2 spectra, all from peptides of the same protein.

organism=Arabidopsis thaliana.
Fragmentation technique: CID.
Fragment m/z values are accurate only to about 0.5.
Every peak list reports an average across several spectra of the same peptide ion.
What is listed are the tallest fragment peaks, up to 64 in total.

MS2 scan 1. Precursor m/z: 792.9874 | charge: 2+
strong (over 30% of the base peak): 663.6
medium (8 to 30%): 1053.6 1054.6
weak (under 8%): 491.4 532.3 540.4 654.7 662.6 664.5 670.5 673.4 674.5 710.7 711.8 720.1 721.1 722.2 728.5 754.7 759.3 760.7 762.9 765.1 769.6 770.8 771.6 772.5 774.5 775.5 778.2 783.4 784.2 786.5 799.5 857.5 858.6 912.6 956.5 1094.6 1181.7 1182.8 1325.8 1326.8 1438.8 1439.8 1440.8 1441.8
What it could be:
1. [iTRAQ4plex]-DK[iTRAQ4plex]PVALSIVQAR: 0.99
Identified fragments: b2 532.3, y11++ 663.6, y6 673.4, y6 isotope 674.5, b4 728.5, y7 786.5, y8 857.5, y8 isotope 858.6, b6 912.6, y9 956.5, y10 1053.6, y10 isotope 1054.6, y11 1325.8, y11 isotope 1326.8

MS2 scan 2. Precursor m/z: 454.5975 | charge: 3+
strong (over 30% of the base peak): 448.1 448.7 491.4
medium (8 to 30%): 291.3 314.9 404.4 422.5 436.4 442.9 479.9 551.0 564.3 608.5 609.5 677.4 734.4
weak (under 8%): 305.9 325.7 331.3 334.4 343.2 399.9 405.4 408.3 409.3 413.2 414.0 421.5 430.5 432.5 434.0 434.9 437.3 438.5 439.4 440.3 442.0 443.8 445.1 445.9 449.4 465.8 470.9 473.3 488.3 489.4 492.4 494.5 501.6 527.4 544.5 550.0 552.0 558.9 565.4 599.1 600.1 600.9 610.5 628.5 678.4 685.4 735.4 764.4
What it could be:
1. [iTRAQ4plex]-TNFGIGHSIK[iTRAQ4plex]: 0.99
Identified fragments: y1 291.3, y4++ 314.9, y2 404.4, y2 isotope 405.4, b7++ 436.4, parent-H2O+++ 448.7, y3-H2O 473.3, b8++ 479.9, y3 491.4, y3 isotope 492.4, b4 564.3, b4 isotope 565.4, y4 628.5, b5 677.4, b5 isotope 678.4, y5 685.4, b6 734.4, b6 isotope 735.4

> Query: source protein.
Photosystem I P700 chlorophyll a apoprotein A2 (psaB, P56767).

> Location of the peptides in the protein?
TNFGIGHSIK (293-302), DKPVALSIVQAR (695-706).

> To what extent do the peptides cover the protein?
The covered part amounts to 22 of 734 residues (3%).